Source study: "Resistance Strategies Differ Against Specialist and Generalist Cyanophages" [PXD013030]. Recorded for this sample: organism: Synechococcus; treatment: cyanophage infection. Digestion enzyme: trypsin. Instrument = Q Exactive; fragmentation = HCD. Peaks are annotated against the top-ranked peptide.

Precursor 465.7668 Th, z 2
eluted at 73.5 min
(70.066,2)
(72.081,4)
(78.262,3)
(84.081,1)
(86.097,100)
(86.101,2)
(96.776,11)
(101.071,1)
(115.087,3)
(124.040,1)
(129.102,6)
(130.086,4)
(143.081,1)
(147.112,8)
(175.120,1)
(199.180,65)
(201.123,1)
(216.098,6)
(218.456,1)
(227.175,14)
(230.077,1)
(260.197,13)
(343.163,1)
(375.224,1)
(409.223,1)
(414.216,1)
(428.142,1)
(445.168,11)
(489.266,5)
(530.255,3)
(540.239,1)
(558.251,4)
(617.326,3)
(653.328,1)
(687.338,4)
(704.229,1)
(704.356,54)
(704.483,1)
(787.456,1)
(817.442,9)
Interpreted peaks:
mz,ion
84.081,imm(K-NH3)
86.097,imm(L/I)
101.071,imm(Q)
129.102,y1-H2O
130.086,y1-NH3
147.112,y1
199.180,a2
201.123,internal LS
216.098,internal SQ
227.175,b2
230.077,internal ND
260.197,y2
343.163,internal NDI
375.224,y3
409.223,y7++
445.168,internal SQND
489.266,y4
617.326,y5
653.328,b6-H2O
704.356,y6
817.442,y7
Potential peptides:
1. LLSQNDIK | 0.99
Mods: none; Elemental formula: C40H71N11O14; Calculated mass: 929.5182 Da; Precursor mass error: +0.9 ppm; Backbone bonds with an ion: 7 of 7; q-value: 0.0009